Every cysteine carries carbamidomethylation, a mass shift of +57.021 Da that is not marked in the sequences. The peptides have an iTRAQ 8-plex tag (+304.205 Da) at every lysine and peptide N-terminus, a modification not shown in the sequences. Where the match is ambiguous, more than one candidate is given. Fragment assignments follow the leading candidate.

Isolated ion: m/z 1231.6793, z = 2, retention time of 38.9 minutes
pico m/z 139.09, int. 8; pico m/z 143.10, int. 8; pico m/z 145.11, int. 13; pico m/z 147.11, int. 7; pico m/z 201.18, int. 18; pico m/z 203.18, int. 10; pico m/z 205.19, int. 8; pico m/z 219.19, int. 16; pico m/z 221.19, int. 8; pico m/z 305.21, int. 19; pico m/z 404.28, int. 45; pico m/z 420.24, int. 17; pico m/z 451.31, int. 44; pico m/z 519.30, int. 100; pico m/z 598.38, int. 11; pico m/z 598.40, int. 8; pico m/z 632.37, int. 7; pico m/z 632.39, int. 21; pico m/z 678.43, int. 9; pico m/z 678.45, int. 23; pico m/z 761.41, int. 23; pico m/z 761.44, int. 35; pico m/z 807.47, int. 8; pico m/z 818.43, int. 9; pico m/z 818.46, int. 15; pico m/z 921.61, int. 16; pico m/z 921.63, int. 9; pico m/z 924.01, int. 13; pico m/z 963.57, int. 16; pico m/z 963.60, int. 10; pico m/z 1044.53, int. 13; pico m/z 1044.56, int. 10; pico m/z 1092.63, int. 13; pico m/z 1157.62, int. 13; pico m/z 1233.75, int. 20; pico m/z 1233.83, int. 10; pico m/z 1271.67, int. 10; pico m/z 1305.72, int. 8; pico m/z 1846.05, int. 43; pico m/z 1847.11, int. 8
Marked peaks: 305.21 = tag ion, 404.28 = b1, 451.31 = y1, 519.30 = b2, 632.39 = b3, 678.45 = y4, 761.44 = b4, 807.47 = y5, 818.46 = b5, 963.57 = y7, 1044.56 = b7, 1092.63 = y8, 1157.62 = b8, 1271.67 = b9, 1305.72 = y10
Peptide matches: {"VDIEGPEINVEGVEGGLK": "near certain, 99%"}
PTMs: only the fixed ones
From protein: AHNAK nucleoprotein (AHNAK, A0ABI8ARF9)
Protein positions: 3420-3437
Taxon: Felis catus
Precursor neutral mass: 2461.344 Da

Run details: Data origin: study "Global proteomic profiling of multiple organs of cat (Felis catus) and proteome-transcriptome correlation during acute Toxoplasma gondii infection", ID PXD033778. The sample was obtained from Felis catus. The sample: time: 7 days post-infection. Protein cleavage by trypsin. Which instrument? TripleTOF 5600.